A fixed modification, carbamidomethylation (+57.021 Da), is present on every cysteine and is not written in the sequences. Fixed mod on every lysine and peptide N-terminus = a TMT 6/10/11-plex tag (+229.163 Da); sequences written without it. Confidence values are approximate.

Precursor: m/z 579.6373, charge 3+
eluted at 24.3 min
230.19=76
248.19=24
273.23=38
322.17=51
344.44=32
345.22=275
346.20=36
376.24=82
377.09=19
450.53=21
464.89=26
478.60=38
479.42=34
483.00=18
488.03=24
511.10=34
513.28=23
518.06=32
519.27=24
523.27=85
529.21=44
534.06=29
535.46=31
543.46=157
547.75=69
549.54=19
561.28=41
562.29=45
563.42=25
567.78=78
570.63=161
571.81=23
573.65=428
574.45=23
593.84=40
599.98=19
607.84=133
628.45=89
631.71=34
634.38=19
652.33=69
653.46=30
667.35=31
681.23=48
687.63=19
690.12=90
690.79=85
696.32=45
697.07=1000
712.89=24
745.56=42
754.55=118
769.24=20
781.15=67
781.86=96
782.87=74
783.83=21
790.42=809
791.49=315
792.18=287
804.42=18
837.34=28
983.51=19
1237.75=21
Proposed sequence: no confident match
Observed mass: 1735.890 Da

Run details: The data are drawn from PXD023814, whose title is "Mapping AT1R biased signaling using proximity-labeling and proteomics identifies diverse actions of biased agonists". The sample was sourced from Homo sapiens. The sample: material: cells (streptavidin-enriched proximity-labeled proteins); genotype: doxycycline-inducible AT1R-APEX overexpression; extract: biotin-streptavidin enrichment; method: TMT multiplexed labeling, Orbitrap. The protease here was trypsin. Acquired with CID fragmentation. Fragment masses are of low resolution, good to about 0.5 m/z.